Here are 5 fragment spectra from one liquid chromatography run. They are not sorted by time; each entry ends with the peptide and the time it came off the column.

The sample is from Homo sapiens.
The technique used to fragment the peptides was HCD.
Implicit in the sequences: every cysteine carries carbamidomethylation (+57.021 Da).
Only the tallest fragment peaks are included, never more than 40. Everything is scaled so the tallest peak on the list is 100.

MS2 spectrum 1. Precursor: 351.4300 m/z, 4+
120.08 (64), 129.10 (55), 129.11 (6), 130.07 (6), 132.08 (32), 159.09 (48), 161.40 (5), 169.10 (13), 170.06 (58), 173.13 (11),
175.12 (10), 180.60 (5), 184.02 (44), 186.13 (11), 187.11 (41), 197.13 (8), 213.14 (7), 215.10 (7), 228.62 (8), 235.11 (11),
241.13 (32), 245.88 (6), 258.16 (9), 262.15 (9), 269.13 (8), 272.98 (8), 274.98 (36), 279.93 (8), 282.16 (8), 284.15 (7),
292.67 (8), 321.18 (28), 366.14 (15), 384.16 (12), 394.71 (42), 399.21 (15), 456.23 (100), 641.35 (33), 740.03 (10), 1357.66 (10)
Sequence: WVDVDFGKGHSR
Reliability: 90%
Other candidates: nothing close
Peaks accounted for: 456.23 -> y4; 120.08 -> imm(F); 159.09 -> imm(W); 394.71 -> y7++; 187.11 -> int. VD-CO; 641.35 -> y6; 321.18 -> y6++; 399.21 -> y3; 186.13 -> int. GK; 175.12 -> y1; 262.15 -> y2; 258.16 -> a2; 292.67 -> y5++; 228.62 -> y4++; 215.10 -> int. VD; 284.15 -> y5-NH3++
RT: 36.7 min

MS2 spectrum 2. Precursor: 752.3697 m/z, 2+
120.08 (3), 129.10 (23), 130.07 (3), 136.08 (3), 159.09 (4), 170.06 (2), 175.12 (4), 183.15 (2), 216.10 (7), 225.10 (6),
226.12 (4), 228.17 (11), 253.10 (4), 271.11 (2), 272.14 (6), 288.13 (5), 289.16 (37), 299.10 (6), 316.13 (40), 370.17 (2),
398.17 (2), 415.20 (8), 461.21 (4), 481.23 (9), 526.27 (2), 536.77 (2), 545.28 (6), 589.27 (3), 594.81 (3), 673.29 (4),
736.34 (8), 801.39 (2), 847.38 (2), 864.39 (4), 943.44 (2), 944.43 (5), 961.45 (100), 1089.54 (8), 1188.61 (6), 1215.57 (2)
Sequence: WEVKPQFQGDNR
Reliability: 99%
Other candidates: nothing close
Peaks accounted for: 961.45 -> y8; 316.13 -> b2; 289.16 -> y2; 228.17 -> int. VK; 481.23 -> y8++; 1089.54 -> y9; 736.34 -> y6; 415.20 -> b3; 272.14 -> y2-NH3; 1188.61 -> y10; 545.28 -> y9++; 944.43 -> y8-NH3; 288.13 -> a2; 673.29 -> int. PQFQGD; 159.09 -> imm(W); 175.12 -> y1; 226.12 -> int. PQ; 864.39 -> y7; 461.21 -> y4; 120.08 -> imm(F); 594.81 -> y10++; 589.27 -> y5; 526.27 -> b4-NH3; 536.77 -> y9-NH3++; 943.44 -> y8-H2O
RT: 48.4 min

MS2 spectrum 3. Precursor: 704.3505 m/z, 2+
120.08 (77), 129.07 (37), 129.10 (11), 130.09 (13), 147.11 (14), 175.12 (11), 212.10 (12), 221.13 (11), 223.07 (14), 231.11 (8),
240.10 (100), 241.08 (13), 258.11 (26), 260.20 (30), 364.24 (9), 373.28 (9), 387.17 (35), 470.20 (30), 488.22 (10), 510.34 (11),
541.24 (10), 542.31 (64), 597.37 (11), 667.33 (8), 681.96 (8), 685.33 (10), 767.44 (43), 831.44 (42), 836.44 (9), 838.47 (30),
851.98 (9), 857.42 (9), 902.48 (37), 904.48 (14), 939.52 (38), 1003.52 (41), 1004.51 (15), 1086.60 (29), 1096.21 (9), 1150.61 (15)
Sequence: EQFTASM[Oxidation]SHLLK
Reliability: 99%
Other candidates: nothing close
Peaks accounted for: 240.10 -> b2-H2O; 120.08 -> imm(F); 767.44 -> y7-CH4SO; 831.44 -> y7; 1003.52 -> y9; 939.52 -> y9-CH4SO; 902.48 -> y8; 387.17 -> b3-H2O; 260.20 -> y2; 838.47 -> y8-CH4SO; 1086.60 -> y10-CH4SO; 258.11 -> b2; 147.11 -> y1; 130.09 -> y1-NH3; 241.08 -> b2-NH3; 597.37 -> y5; 510.34 -> y4; 129.10 -> y1-H2O; 488.22 -> b4-H2O; 373.28 -> y3
RT: 36.8 min

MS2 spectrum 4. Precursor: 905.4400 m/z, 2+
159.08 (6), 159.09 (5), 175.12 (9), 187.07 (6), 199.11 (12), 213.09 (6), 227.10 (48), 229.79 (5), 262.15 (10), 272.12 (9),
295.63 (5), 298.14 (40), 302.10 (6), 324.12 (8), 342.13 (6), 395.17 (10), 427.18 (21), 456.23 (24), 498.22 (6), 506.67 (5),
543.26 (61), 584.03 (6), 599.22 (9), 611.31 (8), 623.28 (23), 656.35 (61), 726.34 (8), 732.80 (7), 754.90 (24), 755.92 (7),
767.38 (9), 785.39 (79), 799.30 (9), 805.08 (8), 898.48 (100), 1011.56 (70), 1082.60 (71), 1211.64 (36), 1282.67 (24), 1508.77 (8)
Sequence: DADPEAQ[Deamidated]ALLEISGHSR
Reliability: 90%
Other candidates: nothing close
Peaks accounted for: 898.48 -> y8; 785.39 -> y7; 1082.60 -> y10; 1011.56 -> y9; 656.35 -> y6; 543.26 -> y5; 227.10 -> int. PE; 298.14 -> int. PEA; 1211.64 -> y11; 1282.67 -> y12; 754.90 -> y14++; 456.23 -> y4; 427.18 -> int. PEAQ[Deamidated]; 199.11 -> int. PE-CO; 262.15 -> y2; 599.22 -> b6; 799.30 -> b8; 175.12 -> y1; 767.38 -> y7-H2O; 272.12 -> int. AQ[Deamidated]A; 1508.77 -> y14; 324.12 -> int. DPE-H2O; 159.08 -> a2; 498.22 -> int. PEAQ[Deamidated]A; 187.07 -> b2; 342.13 -> int. DPE; 213.09 -> int. DP; 302.10 -> b3
RT: 58.2 min

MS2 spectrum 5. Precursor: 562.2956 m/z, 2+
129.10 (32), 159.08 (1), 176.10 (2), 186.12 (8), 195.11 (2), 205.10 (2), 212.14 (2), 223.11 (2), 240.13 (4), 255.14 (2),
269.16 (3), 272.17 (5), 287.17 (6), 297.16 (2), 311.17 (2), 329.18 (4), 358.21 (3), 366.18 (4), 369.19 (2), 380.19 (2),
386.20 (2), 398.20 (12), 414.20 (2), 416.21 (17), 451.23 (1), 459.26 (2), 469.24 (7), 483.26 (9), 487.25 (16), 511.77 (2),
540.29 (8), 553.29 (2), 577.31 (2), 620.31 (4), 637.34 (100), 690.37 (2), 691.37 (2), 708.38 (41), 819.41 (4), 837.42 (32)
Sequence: TGKEAPGPNPR
Reliability: 99%
Other candidates: nothing close
Peaks accounted for: 637.34 -> y6; 708.38 -> y7; 837.42 -> y8; 416.21 -> b4; 487.25 -> b5; 398.20 -> b4-H2O; 483.26 -> y4; 186.12 -> int. GK; 540.29 -> y5; 469.24 -> b5-H2O; 287.17 -> b3; 272.17 -> y2; 819.41 -> y8-H2O; 620.31 -> y6-NH3; 329.18 -> int. KEA; 366.18 -> int. PGPN; 269.16 -> b3-H2O; 386.20 -> int. GKEA; 255.14 -> y2-NH3; 311.17 -> int. KEA-H2O; 553.29 -> prec-H2O++; 511.77 -> y10++; 459.26 -> a5; 369.19 -> y3-NH3; 159.08 -> b2
RT: 26.3 min